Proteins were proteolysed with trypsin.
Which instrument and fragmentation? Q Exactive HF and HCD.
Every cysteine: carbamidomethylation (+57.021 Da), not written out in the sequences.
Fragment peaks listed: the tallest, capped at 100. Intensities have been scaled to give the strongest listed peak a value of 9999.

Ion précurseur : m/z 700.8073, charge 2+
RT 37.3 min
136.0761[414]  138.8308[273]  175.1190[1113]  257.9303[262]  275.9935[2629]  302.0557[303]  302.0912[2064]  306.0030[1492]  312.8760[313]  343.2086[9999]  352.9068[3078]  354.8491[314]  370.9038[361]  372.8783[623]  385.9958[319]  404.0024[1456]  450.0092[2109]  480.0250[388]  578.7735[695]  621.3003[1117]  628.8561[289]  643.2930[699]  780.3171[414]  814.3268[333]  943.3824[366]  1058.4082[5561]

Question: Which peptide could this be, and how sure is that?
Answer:
1. DEYRTDYDPAR (confident)

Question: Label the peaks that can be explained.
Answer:
- Imm-Y, 136.08
- y1, 175.12
- y3, 343.21
- y9^2, 578.77
- y5, 621.30
- y10^2, 643.29
- b6, 780.32
- b7, 943.38
- b8, 1058.41

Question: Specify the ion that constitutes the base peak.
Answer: m/z 343.2086 is labelled y3, which refers to the last 3 residues (PAR), charge 1+.

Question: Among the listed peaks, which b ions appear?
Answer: b6, b7 and b8.

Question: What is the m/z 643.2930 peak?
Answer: That peak, m/z 643.2930, is y10^2: the last 10 residues (EYRTDYDPAR), charge 2+.